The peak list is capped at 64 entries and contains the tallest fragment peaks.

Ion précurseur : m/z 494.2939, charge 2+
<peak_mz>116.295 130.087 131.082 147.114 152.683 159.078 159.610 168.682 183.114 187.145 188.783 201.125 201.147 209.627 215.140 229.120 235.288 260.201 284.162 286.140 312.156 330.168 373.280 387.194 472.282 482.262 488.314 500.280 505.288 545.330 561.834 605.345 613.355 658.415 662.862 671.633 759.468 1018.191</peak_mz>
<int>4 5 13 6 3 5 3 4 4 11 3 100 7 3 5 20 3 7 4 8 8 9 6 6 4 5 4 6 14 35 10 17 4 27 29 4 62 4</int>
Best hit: DLTLGDLLK (prob. 99%)
Molecular formula: C44H78N10O15 | Calculated mass: 986.5648 Da | Intensity explained: 70% | Protein match: AMP-binding protein (C3Y92_09035, A0A4P6HJQ8) | Observed mass: 986.573 Da | Residues the ladder does not order: D1-L2
Assignments: {"y(1)": 147.114, "y(2)": 260.201, "y(3)": 373.280, "y(4)": 488.314, "y(5)": 545.330, "y(6)": 658.415, "y(7)": 759.468, "b(2)": 229.120, "b(3)": 330.168, "b(5)": 500.280, "y(1)-NH3": 130.087, "b(3)-H2O": 312.156, "b(5)-H2O": 482.262, "a(2)": 201.125, "a(5)": 472.282, "int LT-CO": 187.145, "int LT": 215.140, "int LGD": 286.140}

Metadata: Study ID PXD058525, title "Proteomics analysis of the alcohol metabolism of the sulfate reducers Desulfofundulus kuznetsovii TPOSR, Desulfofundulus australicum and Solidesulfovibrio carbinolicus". Recorded for this sample: material: cells; genotype: wild type; treatment: electron donor: ethanol; dose: 20 mM; medium: sulfate basal medium with cobalt and vitamin B12; time: mid-exponential phase. The proteins were cleaved with trypsin. The fragmentation method was HCD, and the measurements were made on Orbitrap Exploris 480.